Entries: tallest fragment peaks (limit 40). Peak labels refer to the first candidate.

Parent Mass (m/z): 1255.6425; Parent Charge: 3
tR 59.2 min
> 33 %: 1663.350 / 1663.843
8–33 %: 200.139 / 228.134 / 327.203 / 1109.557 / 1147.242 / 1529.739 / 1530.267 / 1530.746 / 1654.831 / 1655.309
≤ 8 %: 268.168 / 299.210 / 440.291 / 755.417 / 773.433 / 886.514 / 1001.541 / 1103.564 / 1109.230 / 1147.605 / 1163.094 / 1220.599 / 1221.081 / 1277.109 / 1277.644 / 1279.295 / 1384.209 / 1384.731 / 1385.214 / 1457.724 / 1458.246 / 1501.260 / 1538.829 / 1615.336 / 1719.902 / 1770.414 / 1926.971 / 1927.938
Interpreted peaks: 200.139 [a2]; 228.134 [b2]; 268.168 [internal-LPG]; 299.210 [a3]; 327.203 [b3]; 440.291 [b4]; 1163.094 [y22 2+]; 1220.599 [y23 2+]; 1277.109 [y24 2+]; 1384.209 [y26 2+]; 1457.724 [y27 2+]; 1501.260 [y28 2+]; 1529.739 [y29 2+]; 1538.829 [y14]; 1654.831 [y32-NH3 2+]; 1663.350 [y32 2+]; 1663.843 [y32 2+ isotope]; 1719.902 [y33 2+]; 1926.971 [y18]
Proposed sequence: NLVLPGIGSFTIIDGNQVSGEDAGNNFFLQRSSIGK, probable, 90%
Chemical formula: C166H262N46O54
Calculated mass: 3763.9170 Da
Share of listed intensity explained: 71%
Bonds covered: 12 of 35
Protein: NEDD8-activating enzyme E1 regulatory subunit (NAE1, Q13564)
Order not fixed by the main ion series: N1-L2, P5-I7, T11-I12, G15-V18, S19-D22, A23-K36

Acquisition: The sample originates from Homo sapiens. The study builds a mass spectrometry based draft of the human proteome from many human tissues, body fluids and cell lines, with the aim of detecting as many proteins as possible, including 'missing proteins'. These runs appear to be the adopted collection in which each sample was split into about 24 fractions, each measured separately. Cleavage enzyme: trypsin. Note that fragmentation was by HCD.